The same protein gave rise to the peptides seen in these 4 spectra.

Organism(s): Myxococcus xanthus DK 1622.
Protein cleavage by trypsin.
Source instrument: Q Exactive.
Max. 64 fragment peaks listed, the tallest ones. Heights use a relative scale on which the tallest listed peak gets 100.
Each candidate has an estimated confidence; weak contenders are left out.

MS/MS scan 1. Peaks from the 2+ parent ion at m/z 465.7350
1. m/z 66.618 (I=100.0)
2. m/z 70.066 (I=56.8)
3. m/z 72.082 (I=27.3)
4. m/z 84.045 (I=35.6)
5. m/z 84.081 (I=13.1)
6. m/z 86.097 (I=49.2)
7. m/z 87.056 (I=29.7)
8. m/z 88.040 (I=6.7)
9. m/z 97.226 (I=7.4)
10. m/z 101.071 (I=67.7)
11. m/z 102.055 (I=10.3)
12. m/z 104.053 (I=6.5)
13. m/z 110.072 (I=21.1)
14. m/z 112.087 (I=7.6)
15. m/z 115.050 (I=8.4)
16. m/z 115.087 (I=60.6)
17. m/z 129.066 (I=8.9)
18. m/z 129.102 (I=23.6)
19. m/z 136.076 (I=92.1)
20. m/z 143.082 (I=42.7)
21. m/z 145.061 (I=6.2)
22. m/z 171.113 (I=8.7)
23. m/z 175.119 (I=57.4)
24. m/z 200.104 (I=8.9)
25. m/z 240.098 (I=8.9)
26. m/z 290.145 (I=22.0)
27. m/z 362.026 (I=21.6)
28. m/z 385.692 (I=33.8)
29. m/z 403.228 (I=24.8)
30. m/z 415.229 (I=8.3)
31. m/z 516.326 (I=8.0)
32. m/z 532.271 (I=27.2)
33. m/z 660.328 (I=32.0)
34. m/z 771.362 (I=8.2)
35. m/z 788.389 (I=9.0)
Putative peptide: AAQQELDR
Probability: 0.99
Next best: none
Labelled peaks:
imm Q: 101.071
a2: 115.087
y1: 175.119
imm L/I: 86.097
b2: 143.082
imm E-H2O: 84.045
y6-H2O++: 385.692
y5: 660.328
y4: 532.271
y3: 403.228
y2: 290.145
imm E: 102.055
y6: 788.389
y6-NH3: 771.362
imm R-NH3: 112.087
imm D: 88.040

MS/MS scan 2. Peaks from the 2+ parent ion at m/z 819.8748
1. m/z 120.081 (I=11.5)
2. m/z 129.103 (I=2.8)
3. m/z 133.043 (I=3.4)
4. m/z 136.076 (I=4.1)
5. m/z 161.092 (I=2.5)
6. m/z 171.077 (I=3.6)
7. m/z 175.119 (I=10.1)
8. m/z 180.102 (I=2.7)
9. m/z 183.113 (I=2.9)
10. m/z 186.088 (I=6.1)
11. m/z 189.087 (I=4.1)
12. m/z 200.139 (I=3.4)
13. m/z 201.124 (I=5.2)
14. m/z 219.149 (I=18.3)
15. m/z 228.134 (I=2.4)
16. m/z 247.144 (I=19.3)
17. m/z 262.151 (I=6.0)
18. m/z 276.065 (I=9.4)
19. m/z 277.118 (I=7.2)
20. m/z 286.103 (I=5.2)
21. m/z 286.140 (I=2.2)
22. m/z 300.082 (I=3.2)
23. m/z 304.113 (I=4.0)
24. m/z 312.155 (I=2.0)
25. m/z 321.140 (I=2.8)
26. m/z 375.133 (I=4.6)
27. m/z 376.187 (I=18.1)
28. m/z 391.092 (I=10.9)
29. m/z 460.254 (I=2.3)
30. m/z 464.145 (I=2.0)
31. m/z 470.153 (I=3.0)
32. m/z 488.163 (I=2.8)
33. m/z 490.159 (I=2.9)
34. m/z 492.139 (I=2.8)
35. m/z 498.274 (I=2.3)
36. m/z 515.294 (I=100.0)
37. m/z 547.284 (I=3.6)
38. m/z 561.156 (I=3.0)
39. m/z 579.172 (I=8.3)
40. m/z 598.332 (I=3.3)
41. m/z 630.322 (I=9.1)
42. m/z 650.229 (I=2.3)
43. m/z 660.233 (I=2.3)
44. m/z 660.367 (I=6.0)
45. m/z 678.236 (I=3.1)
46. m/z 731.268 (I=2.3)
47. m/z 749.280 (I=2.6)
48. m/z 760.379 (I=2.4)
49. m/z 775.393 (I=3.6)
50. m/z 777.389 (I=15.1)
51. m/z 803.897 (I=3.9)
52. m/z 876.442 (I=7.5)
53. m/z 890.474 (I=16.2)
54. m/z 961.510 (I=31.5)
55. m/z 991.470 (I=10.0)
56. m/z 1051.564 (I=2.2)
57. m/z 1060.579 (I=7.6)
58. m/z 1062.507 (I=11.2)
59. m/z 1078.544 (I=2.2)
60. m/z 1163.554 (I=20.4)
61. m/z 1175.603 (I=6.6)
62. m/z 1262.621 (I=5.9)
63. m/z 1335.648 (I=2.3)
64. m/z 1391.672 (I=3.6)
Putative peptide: STDC[Carbamidomethyl]DVALFDPGVSR
Probability: 0.99
Next best: none
Labelled peaks:
y5: 515.294
y9: 961.510
internal-LFD: 376.187
y8: 890.474
y7: 777.389
imm F: 120.081
internal-DC[Carbamidomethyl]D: 391.092
y1: 175.119
internal-DC[Carbamidomethyl]: 276.065
y6: 630.322
b5: 579.172
y10: 1060.579
y11: 1175.603
y2: 262.151
b3-H2O: 286.103
internal-C[Carbamidomethyl]DV: 375.133
b2: 189.087
b3: 304.113
b2-H2O: 171.077
imm C(cam): 133.043
b6: 678.236
b5-H2O: 561.156
internal-DC[Carbamidomethyl]DV: 490.159
internal-TDC[Carbamidomethyl]D: 492.139
b7: 749.280
a2: 161.092
y12: 1335.648
b7-H2O: 731.268
b6-H2O: 660.233
internal-DVA: 286.140
b4: 464.145

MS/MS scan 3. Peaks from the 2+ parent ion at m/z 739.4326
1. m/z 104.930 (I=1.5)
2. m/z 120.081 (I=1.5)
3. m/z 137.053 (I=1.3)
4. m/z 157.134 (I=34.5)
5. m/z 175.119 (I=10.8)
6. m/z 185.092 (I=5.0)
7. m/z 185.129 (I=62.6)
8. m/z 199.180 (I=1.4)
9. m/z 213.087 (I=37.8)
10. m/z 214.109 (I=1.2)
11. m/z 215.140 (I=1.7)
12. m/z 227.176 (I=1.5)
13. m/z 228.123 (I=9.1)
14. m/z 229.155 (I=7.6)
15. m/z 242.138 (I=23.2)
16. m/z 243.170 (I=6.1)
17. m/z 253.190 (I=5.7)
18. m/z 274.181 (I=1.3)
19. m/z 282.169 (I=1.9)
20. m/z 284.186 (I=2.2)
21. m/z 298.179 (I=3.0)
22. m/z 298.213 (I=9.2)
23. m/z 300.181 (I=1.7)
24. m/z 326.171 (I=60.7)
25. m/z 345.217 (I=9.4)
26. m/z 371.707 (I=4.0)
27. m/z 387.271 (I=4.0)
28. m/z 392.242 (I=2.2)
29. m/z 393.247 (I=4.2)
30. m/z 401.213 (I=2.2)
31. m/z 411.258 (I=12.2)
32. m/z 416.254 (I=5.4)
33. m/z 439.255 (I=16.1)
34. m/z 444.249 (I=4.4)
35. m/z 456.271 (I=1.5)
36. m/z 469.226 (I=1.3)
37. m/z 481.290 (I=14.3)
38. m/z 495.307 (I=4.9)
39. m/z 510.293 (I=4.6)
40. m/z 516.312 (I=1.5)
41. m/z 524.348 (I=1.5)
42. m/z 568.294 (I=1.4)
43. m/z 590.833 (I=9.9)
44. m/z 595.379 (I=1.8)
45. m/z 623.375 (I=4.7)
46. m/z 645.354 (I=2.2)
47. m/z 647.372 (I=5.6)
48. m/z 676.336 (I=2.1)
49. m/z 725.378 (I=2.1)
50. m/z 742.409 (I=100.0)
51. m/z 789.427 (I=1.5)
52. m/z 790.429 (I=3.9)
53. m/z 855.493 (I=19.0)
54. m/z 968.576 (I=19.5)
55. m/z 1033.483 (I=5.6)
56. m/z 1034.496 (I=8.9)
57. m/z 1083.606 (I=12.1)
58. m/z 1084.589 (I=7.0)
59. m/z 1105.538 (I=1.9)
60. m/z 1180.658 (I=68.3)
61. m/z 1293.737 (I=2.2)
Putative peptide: ALLPDLLPEELVR
Probability: 0.99
Next best: none
Labelled peaks:
y6: 742.409
y10: 1180.658
b2: 185.129
internal-LPD: 326.171
internal-PD: 213.087
a2: 157.134
y8: 968.576
y7: 855.493
internal-LLPD: 439.255
y9: 1083.606
y1: 175.119
y10++: 590.833
b3: 298.213
y11++: 647.372
internal-PD-CO: 185.092
b6: 623.375
b5: 510.293
y3: 387.271
y6++: 371.707
y11: 1293.737
y5: 645.354
y6-NH3: 725.378
a6: 595.379
internal-LL: 227.176
y4: 516.312
internal-PEELV: 568.294
internal-LL-CO: 199.180
internal-LPEE: 469.226

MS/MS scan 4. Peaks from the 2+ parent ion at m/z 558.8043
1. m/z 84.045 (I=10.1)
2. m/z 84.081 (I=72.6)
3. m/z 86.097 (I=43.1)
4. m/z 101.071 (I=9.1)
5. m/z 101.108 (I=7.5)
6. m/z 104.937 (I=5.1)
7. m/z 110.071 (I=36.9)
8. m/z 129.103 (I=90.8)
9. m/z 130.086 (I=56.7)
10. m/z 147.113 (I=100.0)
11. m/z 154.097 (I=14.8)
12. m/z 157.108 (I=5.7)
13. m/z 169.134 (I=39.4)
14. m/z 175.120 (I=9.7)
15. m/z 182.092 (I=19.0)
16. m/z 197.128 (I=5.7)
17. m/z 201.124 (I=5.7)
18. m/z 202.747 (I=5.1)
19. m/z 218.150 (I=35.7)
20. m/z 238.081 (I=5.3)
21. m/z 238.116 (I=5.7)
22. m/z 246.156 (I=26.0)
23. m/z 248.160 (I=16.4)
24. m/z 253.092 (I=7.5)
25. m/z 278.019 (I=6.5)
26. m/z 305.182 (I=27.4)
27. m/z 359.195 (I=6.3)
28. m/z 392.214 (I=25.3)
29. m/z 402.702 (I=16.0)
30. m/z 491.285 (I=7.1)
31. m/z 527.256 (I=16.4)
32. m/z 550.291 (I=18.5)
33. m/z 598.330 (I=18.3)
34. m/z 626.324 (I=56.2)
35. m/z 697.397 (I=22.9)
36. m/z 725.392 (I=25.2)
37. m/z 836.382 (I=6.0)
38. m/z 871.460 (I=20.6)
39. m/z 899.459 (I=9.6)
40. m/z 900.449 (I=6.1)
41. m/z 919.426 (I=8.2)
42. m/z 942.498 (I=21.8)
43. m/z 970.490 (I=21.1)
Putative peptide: RESPGVVSSAK
Probability: 0.99
Next best: none
Labelled peaks:
y1: 147.113
y1-H2O: 129.103
imm K-NH3: 84.081
y1-NH3: 130.086
b6: 626.324
y2: 218.150
y3: 305.182
y4: 392.214
b7: 725.392
a7: 697.397
y10-H2O: 942.498
b10: 970.490
a9: 871.460
precursor-NH3++: 550.291
a6: 598.330
b5: 527.256
imm E-H2O: 84.045
b9: 899.459
imm K: 101.108
y5: 491.285
y2-NH3: 201.124

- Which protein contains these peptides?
  FHA domain protein (MXAN_1361, Q1DCK5).

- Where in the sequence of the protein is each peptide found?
  STDCDVALFDPGVSR (29-43), RESPGVVSSAK (220-230), ALLPDLLPEELVR (395-407), AAQQELDR (464-471).

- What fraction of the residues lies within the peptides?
  47 of 523 residues; coverage 9%.